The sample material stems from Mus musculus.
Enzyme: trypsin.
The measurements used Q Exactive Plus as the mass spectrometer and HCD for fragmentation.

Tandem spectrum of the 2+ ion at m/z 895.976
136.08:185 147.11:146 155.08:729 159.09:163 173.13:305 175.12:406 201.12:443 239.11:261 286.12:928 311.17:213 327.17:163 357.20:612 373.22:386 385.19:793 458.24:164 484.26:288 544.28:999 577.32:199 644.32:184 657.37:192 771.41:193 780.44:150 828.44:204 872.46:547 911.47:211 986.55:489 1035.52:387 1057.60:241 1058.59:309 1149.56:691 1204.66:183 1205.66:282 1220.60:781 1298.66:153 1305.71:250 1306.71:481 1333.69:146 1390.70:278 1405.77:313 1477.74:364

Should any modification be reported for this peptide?
No modification to report.

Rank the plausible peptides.
SLLSGLANYTNLPQGSR (0.99)

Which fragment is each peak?
immonium Y at 136.08; a2 at 173.13; y1 at 175.12; b2 at 201.12; y5 at 544.28; y6 at 657.37; y7 at 771.41; y8 at 872.46; y9 at 1035.52; y10 at 1149.56; y11 at 1220.60; y12 at 1333.69; y13 at 1390.70; y14 at 1477.74

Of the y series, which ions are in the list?
y1, y5, y6, y7, y8, y9, y10, y11, y12, y13 and y14.